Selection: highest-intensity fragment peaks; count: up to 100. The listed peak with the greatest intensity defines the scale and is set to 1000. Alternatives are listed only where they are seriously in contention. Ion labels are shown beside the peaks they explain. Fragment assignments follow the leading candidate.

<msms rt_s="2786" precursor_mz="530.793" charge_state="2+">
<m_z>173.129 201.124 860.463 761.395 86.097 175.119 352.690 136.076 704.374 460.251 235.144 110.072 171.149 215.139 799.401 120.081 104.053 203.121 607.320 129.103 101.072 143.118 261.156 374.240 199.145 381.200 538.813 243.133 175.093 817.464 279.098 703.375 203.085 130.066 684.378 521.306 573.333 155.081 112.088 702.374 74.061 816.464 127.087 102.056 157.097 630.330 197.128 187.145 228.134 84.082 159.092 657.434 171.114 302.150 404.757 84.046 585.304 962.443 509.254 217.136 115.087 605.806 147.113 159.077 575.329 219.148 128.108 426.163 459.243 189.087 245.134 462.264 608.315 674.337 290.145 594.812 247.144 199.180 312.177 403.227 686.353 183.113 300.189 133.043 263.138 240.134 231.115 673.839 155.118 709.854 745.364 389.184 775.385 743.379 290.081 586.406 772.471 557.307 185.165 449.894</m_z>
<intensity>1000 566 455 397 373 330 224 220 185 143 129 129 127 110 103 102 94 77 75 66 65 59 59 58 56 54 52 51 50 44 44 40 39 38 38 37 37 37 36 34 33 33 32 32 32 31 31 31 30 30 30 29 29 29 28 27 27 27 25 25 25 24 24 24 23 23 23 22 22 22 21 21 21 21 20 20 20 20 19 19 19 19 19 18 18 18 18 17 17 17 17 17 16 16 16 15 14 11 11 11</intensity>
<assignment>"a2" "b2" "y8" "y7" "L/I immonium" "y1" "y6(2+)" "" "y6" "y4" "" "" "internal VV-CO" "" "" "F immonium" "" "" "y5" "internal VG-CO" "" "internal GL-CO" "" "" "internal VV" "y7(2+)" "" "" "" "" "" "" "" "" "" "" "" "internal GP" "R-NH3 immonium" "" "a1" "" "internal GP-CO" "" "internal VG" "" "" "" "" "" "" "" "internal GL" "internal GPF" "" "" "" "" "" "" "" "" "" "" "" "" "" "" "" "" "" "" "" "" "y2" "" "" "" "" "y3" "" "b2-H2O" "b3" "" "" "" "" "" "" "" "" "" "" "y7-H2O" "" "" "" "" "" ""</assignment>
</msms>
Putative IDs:
1. TVVGPFGLDR (99%)
Modifications: none
Formula: C48H77N13O14
Monoisotopic mass: 1059.5713 Da
Share of listed intensity explained: 63%
Organism: Frankia alni
Measured neutral mass: 1059.571 Da
Residues the ladder does not order: T1-V2
Looks chimeric with: VYDYFLGGK [z=2] - y1 147.113, y3 261.156, b2 263.138, y4 374.240, y5 521.306, y7 799.401

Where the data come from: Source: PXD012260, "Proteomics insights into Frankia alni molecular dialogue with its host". The origin of the sample is Frankia alni ACN14a. Sample details: strain: ACN14a. Proteolysis was carried out with trypsin. Acquired on Q Exactive.